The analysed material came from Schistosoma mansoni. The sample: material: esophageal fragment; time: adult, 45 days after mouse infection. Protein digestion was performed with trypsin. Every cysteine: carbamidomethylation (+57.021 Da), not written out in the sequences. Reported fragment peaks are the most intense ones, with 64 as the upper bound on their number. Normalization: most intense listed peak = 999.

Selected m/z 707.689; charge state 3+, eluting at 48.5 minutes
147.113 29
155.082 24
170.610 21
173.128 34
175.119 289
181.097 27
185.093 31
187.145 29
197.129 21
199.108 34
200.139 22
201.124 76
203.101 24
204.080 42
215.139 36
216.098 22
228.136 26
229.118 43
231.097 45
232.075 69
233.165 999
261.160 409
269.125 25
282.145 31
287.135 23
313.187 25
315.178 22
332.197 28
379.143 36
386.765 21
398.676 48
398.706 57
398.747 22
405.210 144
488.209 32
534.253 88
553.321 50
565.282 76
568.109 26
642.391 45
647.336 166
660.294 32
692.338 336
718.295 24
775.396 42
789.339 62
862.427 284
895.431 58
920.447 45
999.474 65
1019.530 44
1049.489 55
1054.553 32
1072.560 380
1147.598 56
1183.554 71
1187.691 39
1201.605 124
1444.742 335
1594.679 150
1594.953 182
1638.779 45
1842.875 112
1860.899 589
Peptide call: FLATEDSREPLSQLETER (99%)
Modifications: none
Intensity explained: 68%
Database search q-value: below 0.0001
Neutral mass: 2120.045 Da
Residues whose order the peaks leave open: F1-L2, T4-D6, S7-R8, P10-L11, T16-E17
Peak identities:
mz,ion
173.128,int LS-28
175.119,y1
201.124,int LS
203.101,int TE-28
216.098,int SQ
231.097,int TE
233.165,a2
261.160,b2
287.135,y2-17
332.197,b3
405.210,y3
488.209,int EDSR
534.253,y4
647.336,y5
775.396,y6
862.427,y7
895.431,y15^2+
920.447,b8
1049.489,b9
1054.553,y9-18
1072.560,y9
1201.605,y10
1444.742,y12
1842.875,y16-18
1860.899,y16